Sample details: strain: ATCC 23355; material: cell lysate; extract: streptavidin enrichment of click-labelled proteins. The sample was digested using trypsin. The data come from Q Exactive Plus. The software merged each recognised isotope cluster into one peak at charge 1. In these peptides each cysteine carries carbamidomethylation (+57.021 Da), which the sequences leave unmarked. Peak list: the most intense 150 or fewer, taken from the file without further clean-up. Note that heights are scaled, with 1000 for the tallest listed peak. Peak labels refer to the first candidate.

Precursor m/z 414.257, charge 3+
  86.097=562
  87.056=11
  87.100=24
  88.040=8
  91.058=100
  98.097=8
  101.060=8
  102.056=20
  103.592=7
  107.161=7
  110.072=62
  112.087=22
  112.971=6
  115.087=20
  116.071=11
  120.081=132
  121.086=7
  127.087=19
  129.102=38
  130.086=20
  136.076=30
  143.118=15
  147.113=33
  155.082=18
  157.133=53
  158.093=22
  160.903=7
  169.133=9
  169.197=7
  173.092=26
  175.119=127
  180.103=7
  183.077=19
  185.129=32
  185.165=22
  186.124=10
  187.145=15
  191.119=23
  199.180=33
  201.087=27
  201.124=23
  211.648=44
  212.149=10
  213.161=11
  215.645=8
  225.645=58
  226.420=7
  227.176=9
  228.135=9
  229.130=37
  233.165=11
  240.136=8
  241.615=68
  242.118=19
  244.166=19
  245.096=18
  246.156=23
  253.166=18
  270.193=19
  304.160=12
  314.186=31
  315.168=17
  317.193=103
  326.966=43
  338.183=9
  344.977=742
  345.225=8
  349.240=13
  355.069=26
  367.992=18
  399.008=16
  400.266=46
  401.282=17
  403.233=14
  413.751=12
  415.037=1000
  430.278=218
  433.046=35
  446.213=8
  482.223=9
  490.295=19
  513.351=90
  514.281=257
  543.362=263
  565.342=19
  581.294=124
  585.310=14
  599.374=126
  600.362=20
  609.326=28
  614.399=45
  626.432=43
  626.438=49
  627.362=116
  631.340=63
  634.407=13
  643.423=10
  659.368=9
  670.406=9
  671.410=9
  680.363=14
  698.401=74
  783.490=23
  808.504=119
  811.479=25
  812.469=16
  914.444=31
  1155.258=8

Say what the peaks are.
86.10 = Imm-L/I | 543.36 = y5 | 514.28 = b4 | 430.28 = y4 | 175.12 = y1 | 599.37 = a5 | 627.36 = b5 | 317.19 = y3 | 698.40 = b6 | 614.40 = y6 | 229.13 = y2-17 | 314.19 = b5^2 | 811.48 = b7 | 87.10 = Imm-L/I iso1 | 246.16 = y2 | 783.49 = a7 | 158.09 = y1-17 | 112.09 = Imm-R-17 | 270.19 = b2 | 127.09 = b2-17^2 | 253.17 = b2-17 | 634.41 = b6-64 | 670.41 = a6 | 215.65 = y4^2

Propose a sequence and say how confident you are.
IRPM(ox)IAILAAR
Reliability: 99%

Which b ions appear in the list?
b2, b4, b5, b6 and b7.

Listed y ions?
y1, y2, y3, y4, y5 and y6.